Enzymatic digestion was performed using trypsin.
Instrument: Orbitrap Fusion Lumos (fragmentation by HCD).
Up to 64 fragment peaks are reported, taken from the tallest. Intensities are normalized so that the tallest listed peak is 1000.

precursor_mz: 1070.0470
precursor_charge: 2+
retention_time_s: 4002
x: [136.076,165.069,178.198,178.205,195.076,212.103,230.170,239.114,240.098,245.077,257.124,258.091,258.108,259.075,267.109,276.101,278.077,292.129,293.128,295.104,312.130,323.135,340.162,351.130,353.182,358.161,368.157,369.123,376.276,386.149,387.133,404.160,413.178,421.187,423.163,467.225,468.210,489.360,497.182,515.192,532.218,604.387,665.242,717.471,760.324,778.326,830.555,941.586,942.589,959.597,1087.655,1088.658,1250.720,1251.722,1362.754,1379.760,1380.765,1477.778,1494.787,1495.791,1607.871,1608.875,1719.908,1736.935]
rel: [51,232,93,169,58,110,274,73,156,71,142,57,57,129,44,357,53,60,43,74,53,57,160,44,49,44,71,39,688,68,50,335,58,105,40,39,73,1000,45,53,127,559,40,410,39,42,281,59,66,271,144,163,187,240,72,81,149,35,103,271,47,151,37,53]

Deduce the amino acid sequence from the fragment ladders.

Since the precursor at m/z 1070.0470 has charge 2+, its neutral mass is 2138.079 Da.

Reading the y ions from the C-terminus, with water plus a proton (19.018) as the start:
y1 376.276: +357.258 = K(+229.16)
y2 489.360: +113.084 = L/I
y3 604.387: +115.027 = D
y4 717.471: +113.084 = L/I
y5 830.555: +113.084 = L/I
y6 959.597: +129.042 = E
y7 1087.655: +128.058 = Q
y8 1250.720: +163.065 = Y
y9 1379.760: +129.040 = E
y10 1494.787: +115.027 = D
y11 1607.871: +113.084 = L/I
MH+ minus the last y ion: 531.22 = residues left unassigned

Here is the b series, read from the N-terminus and starting from a proton (1.007):
b2 276.101: +275.094 = a gap (could be M(+15.99) + Q, in either order)
b3 404.160: +128.059 = Q
b4 532.218: +128.058 = Q
b6 760.324: +228.106 = a gap (could be D + L/I, or E + V, or M + P, in either order)

The steps fix <gap 275.094>QQLDEYQELLDLK(+229.16), where a mass stands for residues that they leave open. Mass does not tell L from I, so L stands for either.

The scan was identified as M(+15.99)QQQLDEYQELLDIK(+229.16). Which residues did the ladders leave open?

M(+15.99)Q accounts for the 275.094 gap (calc. 275.094).
The whole peptide comes to 2138.077 Da, against 2138.079 measured.

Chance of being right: 99%
Identified fragments: {"immonium Y": 136.076, "b2-CH4SO": 212.103, "whole tag": 230.170, "internal QE-H2O": 240.098, "internal DE": 245.077, "internal QQ": 257.124, "b2-H2O": 258.091, "internal QE": 258.108, "b2-NH3": 259.075, "b2": 276.101, "internal YQ": 292.129, "b3-CH4SO": 340.162, "internal LDE": 358.161, "y1": 376.276, "b3-H2O": 386.149, "b3-NH3": 387.133, "b3": 404.160, "y2": 489.360, "b4-NH3": 515.192, "b4": 532.218, "y3": 604.387, "y4": 717.471, "b6": 760.324, "y5": 830.555, "y6-H2O": 941.586, "y6-H2O 13C": 942.589, "y6": 959.597, "y7": 1087.655, "y7 13C": 1088.658, "y8": 1250.720, "y8 13C": 1251.722, "y9": 1379.760, "y10": 1494.787, "y11": 1607.871}